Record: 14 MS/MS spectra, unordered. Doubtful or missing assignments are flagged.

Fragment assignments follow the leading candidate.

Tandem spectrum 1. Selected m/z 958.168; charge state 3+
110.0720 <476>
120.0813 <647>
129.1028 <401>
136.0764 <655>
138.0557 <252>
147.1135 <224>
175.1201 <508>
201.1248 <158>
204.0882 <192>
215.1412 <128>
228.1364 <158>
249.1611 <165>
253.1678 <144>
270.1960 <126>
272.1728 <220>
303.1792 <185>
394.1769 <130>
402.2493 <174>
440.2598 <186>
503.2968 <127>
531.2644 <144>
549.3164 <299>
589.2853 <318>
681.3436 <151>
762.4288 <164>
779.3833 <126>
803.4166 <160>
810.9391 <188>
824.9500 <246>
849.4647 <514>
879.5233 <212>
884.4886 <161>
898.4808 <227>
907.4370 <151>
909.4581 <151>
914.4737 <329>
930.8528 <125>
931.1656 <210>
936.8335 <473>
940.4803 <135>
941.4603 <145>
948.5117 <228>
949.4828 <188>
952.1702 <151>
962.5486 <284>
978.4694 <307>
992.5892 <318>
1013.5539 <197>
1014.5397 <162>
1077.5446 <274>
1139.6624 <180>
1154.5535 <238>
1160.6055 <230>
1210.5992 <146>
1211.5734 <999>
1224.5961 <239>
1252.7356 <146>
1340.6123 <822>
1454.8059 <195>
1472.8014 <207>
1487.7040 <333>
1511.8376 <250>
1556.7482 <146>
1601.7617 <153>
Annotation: 175.12 (y1 +R), 503.30 (y5), 779.38 (y7 +M[+15.9949]E), 907.44 (y8 +Q), 978.47 (y9 +A), 1077.54 (y10 +V), 1224.60 (y11 +F), 681.34 (y12^2 +H), 270.20 (b2 +LR), 879.52 (b9), 440.26 (b9^2), 992.59 (b10 +L), 1139.66 (b11 +F), 1252.74 (b12 +L), 1454.81 (b14 +SN[+0.9840]), 1511.84 (b15 +G), 824.95 (b16^2 +H), 898.48 (b17^2 +F), 914.47 (y9-CH4SO), 1556.75 (y15-CH4SO), 253.17 (b2-NH3), 936.83 (prec-CH4SO^3), 952.17 (prec-H2O^3), 228.14 (internal-GLG), 110.07 (immonium H), 120.08 (immonium F)
Proposed peptide: LRPGSPSLALFLSN[+0.9840]GHFVAQM[+15.9949]EGLGTR [95%]

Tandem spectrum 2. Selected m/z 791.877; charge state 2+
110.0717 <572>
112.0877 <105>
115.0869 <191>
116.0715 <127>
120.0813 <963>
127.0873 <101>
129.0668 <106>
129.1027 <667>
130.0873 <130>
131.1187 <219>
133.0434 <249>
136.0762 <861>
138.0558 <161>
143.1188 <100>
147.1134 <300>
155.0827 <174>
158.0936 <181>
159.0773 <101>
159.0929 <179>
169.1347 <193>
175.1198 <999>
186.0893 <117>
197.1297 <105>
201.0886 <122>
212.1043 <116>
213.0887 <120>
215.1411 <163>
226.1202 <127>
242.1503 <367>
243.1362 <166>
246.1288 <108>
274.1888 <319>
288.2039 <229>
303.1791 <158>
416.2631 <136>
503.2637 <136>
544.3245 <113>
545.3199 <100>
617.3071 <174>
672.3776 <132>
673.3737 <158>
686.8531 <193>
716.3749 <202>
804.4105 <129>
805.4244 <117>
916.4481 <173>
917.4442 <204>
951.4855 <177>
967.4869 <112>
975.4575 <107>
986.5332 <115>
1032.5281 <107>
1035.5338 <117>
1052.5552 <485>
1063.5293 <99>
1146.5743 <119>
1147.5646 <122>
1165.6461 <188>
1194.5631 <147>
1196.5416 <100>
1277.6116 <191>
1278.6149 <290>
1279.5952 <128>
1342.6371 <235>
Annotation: 175.12 (y1 +R), 303.18 (y2 +Q), 416.26 (y3 +L), 544.32 (y4 +Q), 673.37 (y5 +Q[+0.9840]), 804.41 (y6 +M), 951.49 (y7 +F), 1194.56 (y9 +DQ), 242.15 (b2 +IQ), 158.09 (y1-NH3), 112.09 (immonium R-NH3), 120.08 (immonium F)
Proposed peptide: IQM[+15.9949]DQFMQ[+0.9840]QLQR [90%]

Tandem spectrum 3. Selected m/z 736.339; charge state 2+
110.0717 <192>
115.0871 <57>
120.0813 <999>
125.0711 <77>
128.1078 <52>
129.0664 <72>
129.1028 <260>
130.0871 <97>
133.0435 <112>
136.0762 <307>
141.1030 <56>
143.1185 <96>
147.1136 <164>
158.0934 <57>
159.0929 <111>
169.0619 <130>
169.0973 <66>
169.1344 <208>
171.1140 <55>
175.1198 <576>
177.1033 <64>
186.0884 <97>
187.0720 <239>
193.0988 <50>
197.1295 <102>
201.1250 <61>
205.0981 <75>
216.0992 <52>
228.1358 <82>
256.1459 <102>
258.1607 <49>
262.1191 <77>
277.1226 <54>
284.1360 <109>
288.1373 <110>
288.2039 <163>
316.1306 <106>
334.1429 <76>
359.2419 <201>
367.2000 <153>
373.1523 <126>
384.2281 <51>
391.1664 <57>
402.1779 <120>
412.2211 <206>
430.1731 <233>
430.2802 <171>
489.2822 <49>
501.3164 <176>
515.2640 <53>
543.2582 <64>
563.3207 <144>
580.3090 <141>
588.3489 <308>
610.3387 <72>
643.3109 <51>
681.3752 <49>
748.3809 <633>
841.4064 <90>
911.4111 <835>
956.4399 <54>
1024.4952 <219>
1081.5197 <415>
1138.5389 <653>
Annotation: 175.12 (y1 +R), 288.20 (y2 +I), 359.24 (y3 +A), 430.28 (y4 +A), 501.32 (y5 +A), 588.35 (y6 +S), 748.38 (y7 +C[+57.0215]), 911.41 (y8 +M[+31.9898]), 1024.50 (y9 +L), 1081.52 (y10 +G), 1138.54 (y11 +G), 643.31 (y12^2 +F), 187.07 (b2 +EG), 334.14 (b3 +F), 391.17 (b4 +G), 158.09 (y1-NH3), 169.06 (b2-H2O), 316.13 (b3-H2O), 373.15 (b4-H2O), 430.17 (b5-H2O), 543.26 (b6-H2O), 143.12 (internal-GL-CO), 171.11 (internal-GL), 177.10 (internal-GF-CO), 205.10 (internal-GF), 228.14 (internal-GGL), 262.12 (internal-GFG), 277.12 (internal-LM[+31.9898]), 120.08 (immonium F), 133.04 (immonium C(cam))
Proposed peptide: EGFGGLM[+31.9898]C[+57.0215]SAAAIR [90%]

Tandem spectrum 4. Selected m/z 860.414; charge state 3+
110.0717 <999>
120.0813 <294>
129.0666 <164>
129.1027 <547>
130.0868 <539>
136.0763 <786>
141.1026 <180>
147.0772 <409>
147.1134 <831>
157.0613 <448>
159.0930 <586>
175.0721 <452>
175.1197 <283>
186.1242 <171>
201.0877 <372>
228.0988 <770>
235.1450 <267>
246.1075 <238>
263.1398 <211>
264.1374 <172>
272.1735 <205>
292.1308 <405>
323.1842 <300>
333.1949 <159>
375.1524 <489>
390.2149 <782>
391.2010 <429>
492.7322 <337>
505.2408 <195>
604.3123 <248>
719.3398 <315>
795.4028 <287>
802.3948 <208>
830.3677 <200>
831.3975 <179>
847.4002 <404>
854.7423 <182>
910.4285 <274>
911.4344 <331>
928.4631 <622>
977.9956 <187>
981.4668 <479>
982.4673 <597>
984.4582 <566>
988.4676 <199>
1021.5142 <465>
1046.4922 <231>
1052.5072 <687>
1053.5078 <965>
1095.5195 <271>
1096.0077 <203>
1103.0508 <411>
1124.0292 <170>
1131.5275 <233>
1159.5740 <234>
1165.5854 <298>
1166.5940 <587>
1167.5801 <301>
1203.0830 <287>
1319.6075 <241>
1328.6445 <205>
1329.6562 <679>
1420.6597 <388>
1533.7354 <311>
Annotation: 147.11 (y1 +K), 333.19 (y2 +W), 390.21 (y3 +G), 505.24 (y4 +D), 604.31 (y5 +V), 719.34 (y6 +D), 847.40 (y7 +Q), 984.46 (y8 +H), 492.73 (y8^2), 1131.53 (y9 +F), 1319.61 (y11 +ST), 1420.66 (y12 +T), 1533.74 (y13 +I), 928.46 (y15^2 +HK[+57.0215]), 978.00 (y16^2 +V), 1021.51 (y17^2 +S), 1103.05 (y18^2 +Y), 1167.58 (y19^2 +E), 1203.08 (y20^2 +A), 802.39 (y20^3), 175.07 (b2 +SS), 246.11 (b3 +A), 375.15 (b4 +E), 1046.49 (b9), 1159.57 (b10 +I), 988.47 (b17^2), 1095.52 (b19^2 +VD), 1124.03 (b20^2 +G), 129.10 (y1-H2O), 130.09 (y1-NH3), 830.37 (y7-NH3), 157.06 (b2-H2O), 228.10 (b3-H2O), 1329.66 (b12-H2O), 147.08 (a2), 854.74 (prec-NH3^3), 201.09 (internal-AE), 323.18 (internal-HK[+57.0215]), 110.07 (immonium H), 120.08 (immonium F), 136.08 (immonium Y), 159.09 (immonium W)
Proposed peptide: SSAEYSVHK[+57.0215]ITSTFHQDVDGWK [45%]; else SSAEYSVH[+57.0215]KITSTFHQDVDGWK [30%]
The fragments leave the site open.

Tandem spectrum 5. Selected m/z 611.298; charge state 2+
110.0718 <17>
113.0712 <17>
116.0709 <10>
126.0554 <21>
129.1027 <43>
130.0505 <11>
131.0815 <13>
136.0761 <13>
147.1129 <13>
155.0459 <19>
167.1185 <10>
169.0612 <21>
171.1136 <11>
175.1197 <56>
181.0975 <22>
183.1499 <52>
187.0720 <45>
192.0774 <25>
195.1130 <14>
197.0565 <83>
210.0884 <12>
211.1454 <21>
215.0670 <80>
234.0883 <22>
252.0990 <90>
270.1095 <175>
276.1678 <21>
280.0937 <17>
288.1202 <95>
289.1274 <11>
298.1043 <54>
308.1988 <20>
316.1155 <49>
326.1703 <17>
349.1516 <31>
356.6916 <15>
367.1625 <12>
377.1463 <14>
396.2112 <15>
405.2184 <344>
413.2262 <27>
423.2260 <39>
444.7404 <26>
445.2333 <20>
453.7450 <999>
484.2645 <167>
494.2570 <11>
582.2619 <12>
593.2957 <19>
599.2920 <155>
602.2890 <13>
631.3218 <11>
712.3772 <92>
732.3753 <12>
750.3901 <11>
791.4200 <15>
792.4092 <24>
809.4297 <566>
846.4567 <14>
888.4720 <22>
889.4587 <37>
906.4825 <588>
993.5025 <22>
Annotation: 175.12 (y1 +R), 276.17 (y2 +T), 413.23 (y3 +H), 484.26 (y4 +A), 599.29 (y5 +D), 712.38 (y6 +I), 356.69 (y6^2), 809.43 (y7 +P), 405.22 (y7^2), 906.48 (y8 +P), 453.75 (y8^2), 215.07 (b2 +[+42.0106]-DG), 316.12 (b3 +T), 582.26 (y5-NH3), 791.42 (y7-H2O), 792.41 (y7-NH3), 396.21 (y7-H2O^2), 888.47 (y8-H2O), 889.46 (y8-NH3), 444.74 (y8-H2O^2), 445.23 (y8-NH3^2), 197.06 (b2-H2O), 298.10 (b3-H2O), 130.05 (a1), 187.07 (a2), 288.12 (a3), 602.29 (prec-H2O^2), 167.12 (internal-PP-CO), 183.15 (internal-PI-CO), 195.11 (internal-PP), 211.15 (internal-PI), 308.20 (internal-PPI), 326.17 (internal-PID), 423.23 (internal-PPID), 631.32 (internal-PPIDAH), 110.07 (immonium H)
Proposed peptide: [+42.0106]-DGTPPIDAHTR [85%]

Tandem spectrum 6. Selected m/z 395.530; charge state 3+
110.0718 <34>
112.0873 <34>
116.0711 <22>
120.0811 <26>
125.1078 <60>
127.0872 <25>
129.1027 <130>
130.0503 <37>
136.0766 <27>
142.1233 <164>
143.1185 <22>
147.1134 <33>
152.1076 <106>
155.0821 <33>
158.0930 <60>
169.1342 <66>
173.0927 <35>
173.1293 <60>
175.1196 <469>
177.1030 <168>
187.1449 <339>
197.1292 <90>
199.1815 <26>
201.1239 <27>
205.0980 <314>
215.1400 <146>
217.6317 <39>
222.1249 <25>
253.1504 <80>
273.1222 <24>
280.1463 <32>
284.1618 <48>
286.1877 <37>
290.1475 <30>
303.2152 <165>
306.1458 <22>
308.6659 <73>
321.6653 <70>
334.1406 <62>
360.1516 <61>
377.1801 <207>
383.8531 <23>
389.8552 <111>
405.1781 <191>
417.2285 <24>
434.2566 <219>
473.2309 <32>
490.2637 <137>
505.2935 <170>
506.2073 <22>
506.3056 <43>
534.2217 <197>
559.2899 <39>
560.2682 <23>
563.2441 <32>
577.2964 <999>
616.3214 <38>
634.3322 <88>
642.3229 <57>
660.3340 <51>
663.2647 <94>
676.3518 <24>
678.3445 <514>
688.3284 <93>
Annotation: 175.12 (y1 +R), 303.22 (y2 +K), 434.26 (y3 +M), 217.63 (y3^2), 505.29 (y4 +A), 253.15 (y4^2), 634.33 (y5 +E), 158.09 (y1-NH3), 286.19 (y2-NH3), 417.23 (y3-NH3), 616.32 (y5-H2O), 308.67 (y5-H2O^2), 334.14 (b3-NH3), 405.18 (b4-NH3), 534.22 (b5-NH3), 663.26 (b6-NH3), 389.86 (prec-NH3^3), 112.09 (immonium R-NH3)
Proposed peptide: KAEAEEAMKR and a sodium ion in place of a proton (+21.982 Da), position not fixed by the fragments [90%]

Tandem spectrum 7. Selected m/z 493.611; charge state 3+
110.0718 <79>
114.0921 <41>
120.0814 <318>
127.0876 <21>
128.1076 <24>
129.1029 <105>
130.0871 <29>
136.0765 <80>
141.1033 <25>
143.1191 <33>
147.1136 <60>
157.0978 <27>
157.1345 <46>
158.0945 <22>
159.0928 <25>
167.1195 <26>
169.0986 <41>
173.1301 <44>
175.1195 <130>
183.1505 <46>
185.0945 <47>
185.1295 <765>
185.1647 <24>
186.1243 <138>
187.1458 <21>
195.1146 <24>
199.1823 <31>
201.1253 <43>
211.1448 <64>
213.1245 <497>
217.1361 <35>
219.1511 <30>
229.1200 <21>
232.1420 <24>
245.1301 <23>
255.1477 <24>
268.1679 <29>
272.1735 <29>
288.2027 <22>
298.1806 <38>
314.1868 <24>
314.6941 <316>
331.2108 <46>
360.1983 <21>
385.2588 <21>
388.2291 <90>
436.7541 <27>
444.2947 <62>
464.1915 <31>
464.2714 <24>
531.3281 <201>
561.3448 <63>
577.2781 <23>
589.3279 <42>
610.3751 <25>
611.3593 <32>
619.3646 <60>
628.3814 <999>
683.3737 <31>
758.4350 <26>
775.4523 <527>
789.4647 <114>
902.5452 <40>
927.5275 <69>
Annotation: 175.12 (y1 +R), 272.17 (y2 +P), 385.26 (y3 +I), 619.36 (y5 +SF), 789.46 (y7 +GI), 902.55 (y8 +I), 683.37 (y12^2), 211.14 (b2 +LP), 577.28 (b5 +NN[+0.9840]H), 158.09 (y1-NH3), 255.15 (y2-NH3), 183.15 (a2), 110.07 (immonium H), 120.08 (immonium F)
Proposed peptide: LPNN[+0.9840]HIGISFIPR [45%]; else LPN[+0.9840]NHIGISFIPR [40%]
The fragments leave the site open.

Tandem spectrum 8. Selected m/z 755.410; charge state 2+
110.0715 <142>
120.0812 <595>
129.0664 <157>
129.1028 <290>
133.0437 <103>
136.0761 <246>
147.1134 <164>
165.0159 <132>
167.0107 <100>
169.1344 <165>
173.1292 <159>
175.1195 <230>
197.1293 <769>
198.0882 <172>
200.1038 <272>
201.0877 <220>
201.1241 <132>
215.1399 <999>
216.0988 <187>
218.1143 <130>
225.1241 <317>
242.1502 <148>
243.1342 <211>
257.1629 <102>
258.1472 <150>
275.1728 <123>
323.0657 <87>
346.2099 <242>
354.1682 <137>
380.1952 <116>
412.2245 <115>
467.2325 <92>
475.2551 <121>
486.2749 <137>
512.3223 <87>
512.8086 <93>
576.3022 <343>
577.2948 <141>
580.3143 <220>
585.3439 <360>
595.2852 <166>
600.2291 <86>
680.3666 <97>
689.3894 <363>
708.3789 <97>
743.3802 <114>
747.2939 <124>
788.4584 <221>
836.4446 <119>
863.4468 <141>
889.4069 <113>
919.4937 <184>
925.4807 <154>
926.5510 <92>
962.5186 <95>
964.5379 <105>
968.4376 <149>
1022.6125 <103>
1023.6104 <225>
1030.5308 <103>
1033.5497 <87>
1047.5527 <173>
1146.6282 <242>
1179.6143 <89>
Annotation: 218.11 (y2 +QA), 925.48 (y9), 197.13 (b2 +VP), 585.34 (b5 +FLQ), 964.54 (b9), 1179.61 (b11 +SQ), 200.10 (y2-H2O), 201.09 (y2-NH3), 1033.55 (b10-H2O), 169.13 (a2), 380.20 (internal-QPPG), 486.27 (internal-PFLQ), 595.29 (internal-PPGQSQ), 120.08 (immonium F)
Proposed peptide: VPFLQPPGQSQLQA [80%]

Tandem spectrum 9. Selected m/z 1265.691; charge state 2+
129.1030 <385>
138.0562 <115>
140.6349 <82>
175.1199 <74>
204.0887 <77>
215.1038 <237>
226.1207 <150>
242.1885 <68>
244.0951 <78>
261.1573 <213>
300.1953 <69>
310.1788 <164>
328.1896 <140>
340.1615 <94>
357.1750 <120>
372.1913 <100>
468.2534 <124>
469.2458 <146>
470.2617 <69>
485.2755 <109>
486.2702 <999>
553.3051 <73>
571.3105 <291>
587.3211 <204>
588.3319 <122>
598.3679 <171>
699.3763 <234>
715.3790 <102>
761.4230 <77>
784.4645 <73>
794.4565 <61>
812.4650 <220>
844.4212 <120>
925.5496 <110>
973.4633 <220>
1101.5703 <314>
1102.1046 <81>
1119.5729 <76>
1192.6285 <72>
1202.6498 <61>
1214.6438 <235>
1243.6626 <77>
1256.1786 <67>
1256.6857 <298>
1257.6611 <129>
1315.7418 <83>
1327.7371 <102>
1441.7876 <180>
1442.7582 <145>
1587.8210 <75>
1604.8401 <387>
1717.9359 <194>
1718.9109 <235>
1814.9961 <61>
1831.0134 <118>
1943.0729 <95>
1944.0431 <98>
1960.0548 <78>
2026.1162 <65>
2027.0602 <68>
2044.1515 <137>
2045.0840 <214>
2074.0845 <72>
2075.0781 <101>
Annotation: 261.16 (y2 +NK), 486.27 (y4 +PQ), 587.32 (y5 +T), 715.38 (y6 +Q), 844.42 (y7 +E), 973.46 (y8 +E), 1101.57 (y9 +K), 1214.64 (y10 +L), 1327.74 (y11 +L), 1441.79 (y12 +N), 1604.84 (y13 +Y), 1717.94 (y14 +I), 1831.01 (y15 +L), 2074.08 (y17 +DQ), 1944.04 (b16), 2045.08 (b17 +T), 1192.63 (b20^2 +PQN), 129.10 (y1-H2O), 372.19 (y3-NH3), 469.25 (y4-NH3), 1587.82 (y13-NH3), 2027.06 (b17-H2O), 1256.69 (prec-H2O^2), 226.12 (internal-PQ), 242.19 (internal-LK), 244.10 (internal-DQ), 340.16 (internal-PQN), 470.26 (internal-DQLI), 485.28 (internal-LKDQ), 2075.08 (y17 iso1)
Proposed peptide: [+43.0058]-ATLKDQLIYNLLKEEQTPQNK [85%]

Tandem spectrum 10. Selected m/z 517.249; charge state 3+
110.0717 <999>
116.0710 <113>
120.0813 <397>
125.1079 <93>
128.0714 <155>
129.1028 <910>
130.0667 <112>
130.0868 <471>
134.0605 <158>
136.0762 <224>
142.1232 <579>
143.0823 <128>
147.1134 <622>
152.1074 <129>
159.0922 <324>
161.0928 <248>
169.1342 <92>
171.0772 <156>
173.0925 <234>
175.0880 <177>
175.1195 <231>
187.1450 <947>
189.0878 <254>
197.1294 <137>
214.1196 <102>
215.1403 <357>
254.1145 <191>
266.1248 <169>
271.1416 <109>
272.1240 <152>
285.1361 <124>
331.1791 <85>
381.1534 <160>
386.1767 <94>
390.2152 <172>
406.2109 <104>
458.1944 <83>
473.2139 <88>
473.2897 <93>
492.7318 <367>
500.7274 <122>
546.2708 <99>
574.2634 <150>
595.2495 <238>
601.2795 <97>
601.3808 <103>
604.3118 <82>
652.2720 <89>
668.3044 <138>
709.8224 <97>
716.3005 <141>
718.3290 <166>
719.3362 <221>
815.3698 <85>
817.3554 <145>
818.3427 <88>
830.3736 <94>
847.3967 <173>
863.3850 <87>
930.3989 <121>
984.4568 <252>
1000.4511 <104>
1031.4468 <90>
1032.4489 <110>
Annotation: 147.11 (y1 +K), 390.22 (y3 +GW), 604.31 (y5 +VD), 719.34 (y6 +D), 847.40 (y7 +Q), 1000.45 (y8 +H[+15.9949]), 500.73 (y8^2), 574.26 (y9^2 +F), 668.30 (y11^2 +ST), 215.14 (b2 +IT), 129.10 (y1-H2O), 130.09 (y1-NH3), 830.37 (y7-NH3), 709.82 (y12-H2O^2), 197.13 (b2-H2O), 187.15 (a2), 161.09 (internal-TS-CO), 171.08 (internal-TS-H2O), 189.09 (internal-TS), 272.12 (internal-VDG), 110.07 (immonium H), 120.08 (immonium F), 159.09 (immonium W)
Proposed peptide: ITSTFH[+15.9949]QDVDGWK [70%]

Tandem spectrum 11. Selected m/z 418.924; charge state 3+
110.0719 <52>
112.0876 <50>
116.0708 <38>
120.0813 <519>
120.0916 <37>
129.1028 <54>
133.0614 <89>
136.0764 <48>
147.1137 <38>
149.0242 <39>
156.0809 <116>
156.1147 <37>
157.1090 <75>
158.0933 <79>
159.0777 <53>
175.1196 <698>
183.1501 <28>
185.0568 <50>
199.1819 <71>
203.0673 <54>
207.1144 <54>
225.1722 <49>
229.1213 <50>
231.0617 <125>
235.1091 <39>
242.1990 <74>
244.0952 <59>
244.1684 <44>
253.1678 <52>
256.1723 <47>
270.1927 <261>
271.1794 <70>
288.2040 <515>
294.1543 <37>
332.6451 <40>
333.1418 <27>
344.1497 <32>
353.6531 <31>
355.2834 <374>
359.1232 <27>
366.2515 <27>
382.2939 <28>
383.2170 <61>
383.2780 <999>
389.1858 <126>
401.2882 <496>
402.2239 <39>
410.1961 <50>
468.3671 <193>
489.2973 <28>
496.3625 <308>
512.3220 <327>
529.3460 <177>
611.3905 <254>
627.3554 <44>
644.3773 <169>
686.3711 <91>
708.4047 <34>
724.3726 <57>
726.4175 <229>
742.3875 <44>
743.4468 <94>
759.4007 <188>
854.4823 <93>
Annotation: 175.12 (y1 +R), 288.20 (y2 +L), 401.29 (y3 +L), 529.35 (y4 +Q), 644.38 (y5 +D), 759.40 (y6 +D), 270.19 (b2 +RL), 383.28 (b3 +L), 496.36 (b4 +I), 611.39 (b5 +D), 726.42 (b6 +D), 854.48 (b7 +Q), 157.11 (y1-H2O), 158.09 (y1-NH3), 271.18 (y2-NH3), 512.32 (y4-NH3), 253.17 (b2-NH3), 366.25 (b3-NH3), 708.40 (b6-H2O), 242.20 (a2), 355.28 (a3), 468.37 (a4), 203.07 (internal-DD-CO), 229.12 (internal-ID), 231.06 (internal-DD), 244.10 (internal-DQ), 359.12 (internal-DDQ), 112.09 (immonium R-NH3)
Proposed peptide: RLLIDDQLLR [99%]

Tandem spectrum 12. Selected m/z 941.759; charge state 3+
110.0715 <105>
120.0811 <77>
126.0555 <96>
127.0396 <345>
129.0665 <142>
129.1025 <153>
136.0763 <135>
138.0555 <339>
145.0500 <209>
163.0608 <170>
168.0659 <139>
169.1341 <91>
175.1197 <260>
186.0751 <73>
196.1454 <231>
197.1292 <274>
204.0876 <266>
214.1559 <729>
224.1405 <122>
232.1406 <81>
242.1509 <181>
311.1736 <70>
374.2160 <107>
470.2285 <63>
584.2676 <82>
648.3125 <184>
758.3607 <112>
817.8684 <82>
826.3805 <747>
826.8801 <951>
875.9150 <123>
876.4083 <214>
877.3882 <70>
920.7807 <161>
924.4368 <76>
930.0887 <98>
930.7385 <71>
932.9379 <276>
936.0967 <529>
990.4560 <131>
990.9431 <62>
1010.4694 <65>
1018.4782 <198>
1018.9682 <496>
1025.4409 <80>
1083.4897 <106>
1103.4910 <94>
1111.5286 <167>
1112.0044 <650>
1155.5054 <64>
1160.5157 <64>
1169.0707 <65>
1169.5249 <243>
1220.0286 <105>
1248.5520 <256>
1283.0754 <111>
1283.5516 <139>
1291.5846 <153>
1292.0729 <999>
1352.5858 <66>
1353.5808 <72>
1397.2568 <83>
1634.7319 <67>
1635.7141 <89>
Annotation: 175.12 (y1 +R), 374.22 (y3 +AQ), 648.31 (y10^2), 826.38 (y14^2), 875.92 (y15^2 +V), 932.94 (y16^2 +N), 1018.48 (y18^2 +GN), 242.15 (b2 +QI), 758.36 (y6-H2O), 1634.73 (y14-NH3), 817.87 (y14-NH3^2), 224.14 (b2-H2O), 311.17 (b3-H2O), 470.23 (b5-NH3), 584.27 (b6-H2O), 1155.51 (b12-NH3), 214.16 (a2), 120.08 (immonium F), 826.88 (y14^2 iso1)
Proposed peptide: QISGTDGEGNNVPSGDFSREW[+15.9949]AEAQR [35%]

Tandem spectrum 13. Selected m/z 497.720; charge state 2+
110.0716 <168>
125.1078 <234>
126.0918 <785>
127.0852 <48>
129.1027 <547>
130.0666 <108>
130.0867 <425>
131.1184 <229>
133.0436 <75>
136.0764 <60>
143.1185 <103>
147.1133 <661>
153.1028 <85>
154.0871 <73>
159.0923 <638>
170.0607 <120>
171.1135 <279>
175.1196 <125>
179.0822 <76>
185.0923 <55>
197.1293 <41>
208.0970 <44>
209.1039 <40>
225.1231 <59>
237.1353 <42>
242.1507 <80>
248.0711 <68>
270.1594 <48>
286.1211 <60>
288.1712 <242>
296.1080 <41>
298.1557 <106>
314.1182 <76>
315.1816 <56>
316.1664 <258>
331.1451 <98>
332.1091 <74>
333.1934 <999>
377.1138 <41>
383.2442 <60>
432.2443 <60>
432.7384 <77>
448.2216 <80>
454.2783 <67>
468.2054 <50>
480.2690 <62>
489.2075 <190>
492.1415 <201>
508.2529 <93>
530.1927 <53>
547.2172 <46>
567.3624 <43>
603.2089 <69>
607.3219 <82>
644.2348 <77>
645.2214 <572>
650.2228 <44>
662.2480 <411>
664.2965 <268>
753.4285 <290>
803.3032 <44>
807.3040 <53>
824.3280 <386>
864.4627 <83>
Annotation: 147.11 (y1 +K), 333.19 (y2 +W), 448.22 (y3 +D), 664.30 (y5 +SE), 824.33 (y6 +C[+57.0215]), 171.11 (b1 +[+42.0106]-K), 331.15 (b2 +C[+57.0215]), 547.22 (b4 +SE), 662.25 (b5 +D), 129.10 (y1-H2O), 130.09 (y1-NH3), 315.18 (y2-H2O), 316.17 (y2-NH3), 807.30 (y6-NH3), 314.12 (b2-NH3), 530.19 (b4-NH3), 644.23 (b5-H2O), 645.22 (b5-NH3), 143.12 (a1), 489.21 (prec-NH3^2), 248.07 (internal-C[+57.0215]S), 332.11 (internal-SED), 377.11 (internal-C[+57.0215]SE), 492.14 (internal-C[+57.0215]SED), 133.04 (immonium C(cam)), 159.09 (immonium W)
Proposed peptide: [+42.0106]-KC[+57.0215]SEDWK [90%]

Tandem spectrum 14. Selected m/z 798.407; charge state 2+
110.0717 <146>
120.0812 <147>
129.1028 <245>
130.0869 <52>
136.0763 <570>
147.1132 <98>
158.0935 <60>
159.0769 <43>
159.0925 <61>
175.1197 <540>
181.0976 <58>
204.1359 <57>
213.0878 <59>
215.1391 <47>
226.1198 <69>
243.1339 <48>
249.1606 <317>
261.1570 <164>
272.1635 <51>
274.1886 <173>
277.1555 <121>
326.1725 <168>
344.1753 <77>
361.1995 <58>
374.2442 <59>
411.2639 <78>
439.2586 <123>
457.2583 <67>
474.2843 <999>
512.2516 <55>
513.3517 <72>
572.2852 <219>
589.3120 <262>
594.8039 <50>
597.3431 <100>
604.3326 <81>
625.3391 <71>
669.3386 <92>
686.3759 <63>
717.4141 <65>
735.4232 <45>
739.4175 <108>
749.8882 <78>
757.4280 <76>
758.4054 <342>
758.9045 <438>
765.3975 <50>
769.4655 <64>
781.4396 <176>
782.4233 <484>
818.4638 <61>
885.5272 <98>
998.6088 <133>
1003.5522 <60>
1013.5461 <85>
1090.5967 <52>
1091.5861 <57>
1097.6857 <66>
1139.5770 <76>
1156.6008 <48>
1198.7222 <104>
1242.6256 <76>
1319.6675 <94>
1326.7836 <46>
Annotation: 147.11 (y1 +K), 204.14 (y2 +G), 261.16 (y3 +G), 374.24 (y4 +L), 604.33 (y6 +ET), 717.41 (y7 +L), 818.46 (y8 +T), 1003.55 (y10 +GQ), 1156.60 (y11 +H[+15.9949]), 1319.67 (y12 +Y), 277.16 (b2 +YL), 129.10 (y1-H2O), 130.09 (y1-NH3), 1139.58 (y11-NH3), 249.16 (a2), 272.16 (internal-TLG), 110.07 (immonium H), 136.08 (immonium Y)
Proposed peptide: YLYH[+15.9949]GQTLETLGGK [75%]

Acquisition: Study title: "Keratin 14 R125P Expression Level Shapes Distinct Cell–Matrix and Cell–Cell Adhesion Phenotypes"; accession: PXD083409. The sample was obtained from Homo sapiens. Digestion enzyme: trypsin. The mass spectrometer was Q Exactive HF.